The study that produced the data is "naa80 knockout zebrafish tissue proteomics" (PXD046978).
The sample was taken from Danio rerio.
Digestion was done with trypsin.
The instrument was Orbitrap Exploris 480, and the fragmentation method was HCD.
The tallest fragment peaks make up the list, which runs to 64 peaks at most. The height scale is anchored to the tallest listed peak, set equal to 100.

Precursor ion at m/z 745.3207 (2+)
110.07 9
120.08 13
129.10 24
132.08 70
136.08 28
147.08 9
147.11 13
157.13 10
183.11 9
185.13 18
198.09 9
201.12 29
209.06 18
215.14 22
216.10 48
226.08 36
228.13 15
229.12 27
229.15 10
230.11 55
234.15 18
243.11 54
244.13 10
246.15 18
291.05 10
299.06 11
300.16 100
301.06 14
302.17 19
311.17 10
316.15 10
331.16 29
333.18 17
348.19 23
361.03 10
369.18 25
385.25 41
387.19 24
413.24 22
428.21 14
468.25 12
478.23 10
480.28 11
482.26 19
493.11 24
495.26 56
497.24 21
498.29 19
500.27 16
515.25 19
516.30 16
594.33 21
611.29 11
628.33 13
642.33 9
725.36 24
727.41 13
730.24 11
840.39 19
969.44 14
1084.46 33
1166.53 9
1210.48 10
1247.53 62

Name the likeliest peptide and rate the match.
NQYDEDMVFNSK
Probability: 99%

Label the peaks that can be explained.
120.08: imm F, 129.10: y1-H2O, 136.08: imm Y, 147.11: y1, 226.08: b2-NH3, 234.15: y2, 243.11: b2, 331.16: y3-NH3, 348.19: y3, 478.23: y4-NH3, 495.26: y4, 594.33: y5, 725.36: y6, 840.39: y7, 969.44: y8, 1084.46: y9, 1247.53: y10

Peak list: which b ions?
b2.